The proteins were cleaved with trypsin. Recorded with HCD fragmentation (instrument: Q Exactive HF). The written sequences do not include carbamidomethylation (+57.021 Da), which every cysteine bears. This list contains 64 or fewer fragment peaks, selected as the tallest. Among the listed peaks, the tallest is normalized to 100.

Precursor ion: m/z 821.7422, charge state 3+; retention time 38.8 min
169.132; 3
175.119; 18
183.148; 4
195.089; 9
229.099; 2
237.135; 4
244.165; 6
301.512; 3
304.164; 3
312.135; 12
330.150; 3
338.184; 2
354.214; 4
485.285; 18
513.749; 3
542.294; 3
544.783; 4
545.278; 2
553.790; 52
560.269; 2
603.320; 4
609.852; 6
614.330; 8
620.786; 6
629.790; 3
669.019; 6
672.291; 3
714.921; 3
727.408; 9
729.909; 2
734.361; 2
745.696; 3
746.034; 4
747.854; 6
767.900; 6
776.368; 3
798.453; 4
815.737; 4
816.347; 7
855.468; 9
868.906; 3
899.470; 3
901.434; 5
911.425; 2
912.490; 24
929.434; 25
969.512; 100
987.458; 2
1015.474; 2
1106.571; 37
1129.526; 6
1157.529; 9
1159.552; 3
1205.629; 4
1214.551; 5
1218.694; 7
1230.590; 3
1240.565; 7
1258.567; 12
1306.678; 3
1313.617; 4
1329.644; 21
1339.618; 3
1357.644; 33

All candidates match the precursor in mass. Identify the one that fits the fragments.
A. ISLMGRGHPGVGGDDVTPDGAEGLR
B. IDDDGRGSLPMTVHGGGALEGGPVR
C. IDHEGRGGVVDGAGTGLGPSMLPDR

Option B: IDDDGRGSLPMTVHGGGALEGGPVR. Compare the matched b and y ions: 2 for A, 25 for B and 1 for C.

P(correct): 0.99
Ion assignments:
y(1) 175.119
y(5) 485.285
y(6) 614.330
y(7) 727.408
y(8) 798.453
y(9) 855.468
y(10) 912.490
y(11) 969.512
y(12) 1106.571
y(12)(2+) 553.790
y(13) 1205.629
y(13)(2+) 603.320
y(14) 1306.678
y(16)(2+) 767.900
b(6) 672.291
b(8) 816.347
b(9) 929.434
b(10)(2+) 513.749
b(11) 1157.529
b(12) 1258.567
b(12)(2+) 629.790
b(13) 1357.644
b(14)(2+) 747.854
b(15)(2+) 776.368
b(18)(2+) 868.906
y(3)-NH3 354.214
y(12)-H2O(2+) 544.783
y(12)-NH3(2+) 545.278
b(9)-H2O 911.425
b(12)-H2O 1240.565
b(12)-H2O(2+) 620.786
b(13)-H2O 1339.618
a(9) 901.434
a(11) 1129.526
a(13) 1329.644
parent-H2O(3+) 815.737
HG internal 195.089
PM internal 229.099
VH internal 237.135
PMT internal 330.150
TVH internal 338.184